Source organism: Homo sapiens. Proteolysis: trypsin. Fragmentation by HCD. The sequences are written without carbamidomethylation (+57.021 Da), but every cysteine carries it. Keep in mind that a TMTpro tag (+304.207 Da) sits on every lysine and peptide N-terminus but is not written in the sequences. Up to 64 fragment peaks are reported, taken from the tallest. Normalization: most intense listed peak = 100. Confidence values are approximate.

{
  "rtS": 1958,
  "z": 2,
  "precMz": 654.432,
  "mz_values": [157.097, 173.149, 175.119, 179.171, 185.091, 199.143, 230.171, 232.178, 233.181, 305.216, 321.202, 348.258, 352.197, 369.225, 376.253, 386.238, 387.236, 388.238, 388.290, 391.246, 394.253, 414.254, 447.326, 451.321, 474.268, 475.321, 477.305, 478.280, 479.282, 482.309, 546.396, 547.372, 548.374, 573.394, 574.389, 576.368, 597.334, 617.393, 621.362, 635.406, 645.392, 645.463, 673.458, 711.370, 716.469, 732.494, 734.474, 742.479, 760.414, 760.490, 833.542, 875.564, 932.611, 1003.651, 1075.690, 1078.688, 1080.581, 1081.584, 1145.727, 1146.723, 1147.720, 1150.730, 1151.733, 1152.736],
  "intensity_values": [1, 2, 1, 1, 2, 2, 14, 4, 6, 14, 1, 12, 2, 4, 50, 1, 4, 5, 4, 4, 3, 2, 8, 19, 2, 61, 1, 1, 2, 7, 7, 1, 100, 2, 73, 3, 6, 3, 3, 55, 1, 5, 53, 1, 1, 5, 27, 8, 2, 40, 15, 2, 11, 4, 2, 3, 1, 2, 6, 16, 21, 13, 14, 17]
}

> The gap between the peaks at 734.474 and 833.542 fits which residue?
The distance between the peaks is 99.068, which fits the residue mass of valine (V), 99.068.

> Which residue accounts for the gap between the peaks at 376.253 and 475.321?
They sit 99.068 apart, and that matches valine (V) (residue mass 99.068).

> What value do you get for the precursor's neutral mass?
The value is 1306.849 Da, the product of (m/z − 1.00728) and 2.

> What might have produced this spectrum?
AVVVSPK (confident)

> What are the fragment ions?
548.374 y2, 574.389 b3, 475.321 b2, 635.406 y3, 673.458 b4, 376.253 b1, 760.490 b5, 734.474 y4, 451.321 y1, 833.542 y5, 305.216 tag ion, 348.258 a1, 932.611 y6, 742.479 b5-H2O, 447.326 a2, 546.396 a3, 645.463 a4, 732.494 a5, 617.393 y3-H2O, 199.143 int(VV), 185.091 int(SP), 716.469 y4-H2O, 157.097 int(SP-CO)

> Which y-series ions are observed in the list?
y1, y2, y3, y4, y5 and y6.